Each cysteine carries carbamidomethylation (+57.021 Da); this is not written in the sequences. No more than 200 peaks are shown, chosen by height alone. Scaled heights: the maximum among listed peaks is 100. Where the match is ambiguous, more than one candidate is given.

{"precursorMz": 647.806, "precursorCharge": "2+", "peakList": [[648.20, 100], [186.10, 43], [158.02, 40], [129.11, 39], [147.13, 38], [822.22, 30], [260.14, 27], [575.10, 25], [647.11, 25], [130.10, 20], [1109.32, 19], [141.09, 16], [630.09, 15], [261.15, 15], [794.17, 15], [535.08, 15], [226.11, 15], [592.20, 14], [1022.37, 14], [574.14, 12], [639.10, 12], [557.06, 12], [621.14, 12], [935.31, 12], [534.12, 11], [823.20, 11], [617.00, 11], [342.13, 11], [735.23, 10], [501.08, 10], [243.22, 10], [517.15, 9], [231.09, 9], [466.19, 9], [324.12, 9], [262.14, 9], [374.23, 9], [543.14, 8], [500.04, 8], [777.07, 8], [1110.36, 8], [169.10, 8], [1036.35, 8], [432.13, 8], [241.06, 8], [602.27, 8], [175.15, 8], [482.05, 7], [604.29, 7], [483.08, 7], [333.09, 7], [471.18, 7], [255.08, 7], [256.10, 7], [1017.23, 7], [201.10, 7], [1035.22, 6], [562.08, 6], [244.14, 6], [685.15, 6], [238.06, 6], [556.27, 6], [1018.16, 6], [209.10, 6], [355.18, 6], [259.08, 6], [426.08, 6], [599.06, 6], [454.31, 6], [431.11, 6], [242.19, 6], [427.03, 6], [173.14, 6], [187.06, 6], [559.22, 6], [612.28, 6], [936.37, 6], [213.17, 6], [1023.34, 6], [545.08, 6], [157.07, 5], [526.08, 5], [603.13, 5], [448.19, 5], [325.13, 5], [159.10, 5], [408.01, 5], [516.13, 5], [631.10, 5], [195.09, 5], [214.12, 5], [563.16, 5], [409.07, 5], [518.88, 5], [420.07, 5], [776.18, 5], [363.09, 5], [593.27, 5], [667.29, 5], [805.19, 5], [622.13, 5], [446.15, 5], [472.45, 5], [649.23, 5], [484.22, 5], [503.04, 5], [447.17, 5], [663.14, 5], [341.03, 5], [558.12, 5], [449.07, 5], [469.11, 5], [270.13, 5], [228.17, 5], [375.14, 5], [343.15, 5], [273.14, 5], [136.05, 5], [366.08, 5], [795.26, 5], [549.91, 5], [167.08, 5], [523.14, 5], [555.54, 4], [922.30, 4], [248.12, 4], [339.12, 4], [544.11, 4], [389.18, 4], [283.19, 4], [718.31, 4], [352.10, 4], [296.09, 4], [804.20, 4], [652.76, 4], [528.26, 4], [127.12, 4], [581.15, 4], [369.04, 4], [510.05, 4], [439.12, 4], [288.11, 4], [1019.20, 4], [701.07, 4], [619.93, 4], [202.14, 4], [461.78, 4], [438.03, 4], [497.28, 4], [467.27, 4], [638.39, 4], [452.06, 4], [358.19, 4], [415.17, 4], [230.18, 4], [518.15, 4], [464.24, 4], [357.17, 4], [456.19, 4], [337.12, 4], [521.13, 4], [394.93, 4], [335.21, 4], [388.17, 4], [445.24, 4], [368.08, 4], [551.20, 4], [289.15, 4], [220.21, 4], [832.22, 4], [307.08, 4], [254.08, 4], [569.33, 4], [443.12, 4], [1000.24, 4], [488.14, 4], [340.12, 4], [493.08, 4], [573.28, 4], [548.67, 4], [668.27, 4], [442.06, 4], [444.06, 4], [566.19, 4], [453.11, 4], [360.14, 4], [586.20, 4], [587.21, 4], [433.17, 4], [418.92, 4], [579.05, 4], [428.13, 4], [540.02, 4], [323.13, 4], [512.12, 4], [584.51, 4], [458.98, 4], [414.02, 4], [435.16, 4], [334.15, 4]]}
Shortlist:
  NASSISNSCINK (secure, 99%)
Modifications: only the fixed ones
Formula: C50H87N17O21S
Calculated mass: 1293.5983 Da
Explained intensity: 18%
Backbone bonds with an ion: 8 of 11
Measured neutral mass: 1293.597 Da
Residues whose order the peaks leave open: N1-A2, C9-N11
Assignments:
ion	m/z
y1	147.13
a2	158.02
b2	186.10
y4-18	516.13
y4	534.12
b6-17	543.14
y5	621.14
y5 iso1	622.13
y6	735.23
y7	822.22
y7 iso1	823.20
y8	935.31
y8 iso1	936.37
y9	1022.37
y9 iso1	1023.34
y10	1109.32
y10 iso1	1110.36

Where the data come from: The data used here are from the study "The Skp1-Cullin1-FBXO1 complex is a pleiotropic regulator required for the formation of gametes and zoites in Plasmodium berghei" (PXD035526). The sample comes from Plasmodium berghei anka. Recorded for this sample: strain: ANKA; extract: anti-HA co-immunoprecipitation. MS2 resolution: low (0.5 m/z tolerance).